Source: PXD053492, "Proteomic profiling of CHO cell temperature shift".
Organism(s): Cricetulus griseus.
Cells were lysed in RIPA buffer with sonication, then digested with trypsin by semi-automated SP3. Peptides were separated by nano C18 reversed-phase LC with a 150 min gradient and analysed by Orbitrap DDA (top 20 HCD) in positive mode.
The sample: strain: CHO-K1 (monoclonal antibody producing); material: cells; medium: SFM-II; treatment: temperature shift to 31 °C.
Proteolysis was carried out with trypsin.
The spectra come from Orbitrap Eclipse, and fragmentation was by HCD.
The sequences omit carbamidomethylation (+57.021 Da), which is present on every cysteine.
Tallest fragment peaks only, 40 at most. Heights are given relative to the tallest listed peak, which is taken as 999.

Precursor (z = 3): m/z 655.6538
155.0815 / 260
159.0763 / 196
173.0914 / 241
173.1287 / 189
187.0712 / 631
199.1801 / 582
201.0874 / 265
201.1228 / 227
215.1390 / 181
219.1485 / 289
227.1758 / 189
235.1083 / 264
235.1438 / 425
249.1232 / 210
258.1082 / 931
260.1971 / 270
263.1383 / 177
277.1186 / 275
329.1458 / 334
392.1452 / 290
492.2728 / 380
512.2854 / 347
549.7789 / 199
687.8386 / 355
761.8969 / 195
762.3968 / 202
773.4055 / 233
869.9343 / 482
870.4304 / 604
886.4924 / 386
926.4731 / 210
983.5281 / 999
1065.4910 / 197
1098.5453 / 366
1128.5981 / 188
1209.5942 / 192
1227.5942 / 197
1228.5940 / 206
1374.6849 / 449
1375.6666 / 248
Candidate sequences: {"ADAAYVFEDPFNIHDLK": "strong, 90%"}
Modified residues: none; Elemental formula: C91H129N21O28; Cleavages seen: 10 of 16; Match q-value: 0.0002; Observed mass: 1963.940 Da; Termini: one end was not made by the enzyme
What each peak is:
mz,ion
159.0763,a2
187.0712,b2
235.1083,internal AY
235.1438,internal YV-28
249.1232,internal FE-28
258.1082,b3
260.1971,y2
263.1383,internal YV
277.1186,internal FE
329.1458,b4
392.1452,internal FED
492.2728,y8^2+
512.2854,y4
549.7789,y9^2+
687.8386,y11^2+
886.4924,y7
983.5281,y8
1098.5453,y9
1209.5942,y10-18
1227.5942,y10
1228.5940,y10 iso1
1374.6849,y11